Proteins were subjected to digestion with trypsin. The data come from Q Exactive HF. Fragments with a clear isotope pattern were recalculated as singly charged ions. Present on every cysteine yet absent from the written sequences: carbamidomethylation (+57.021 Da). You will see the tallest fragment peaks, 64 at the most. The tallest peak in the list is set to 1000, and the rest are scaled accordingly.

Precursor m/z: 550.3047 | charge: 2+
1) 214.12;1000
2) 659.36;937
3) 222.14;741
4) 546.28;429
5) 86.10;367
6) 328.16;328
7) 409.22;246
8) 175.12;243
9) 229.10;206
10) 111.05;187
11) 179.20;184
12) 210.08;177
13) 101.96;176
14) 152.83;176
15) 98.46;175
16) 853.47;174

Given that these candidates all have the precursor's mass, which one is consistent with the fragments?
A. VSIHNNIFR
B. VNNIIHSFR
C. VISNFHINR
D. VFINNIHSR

Result: B, VNNIIHSFR.

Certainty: secure
Explained peaks:
- imm. L/I, 86.10
- y1, 175.12
- b2, 214.12
- internal NN, 229.10
- b3, 328.16
- y3, 409.22
- y4, 546.28
- y5, 659.36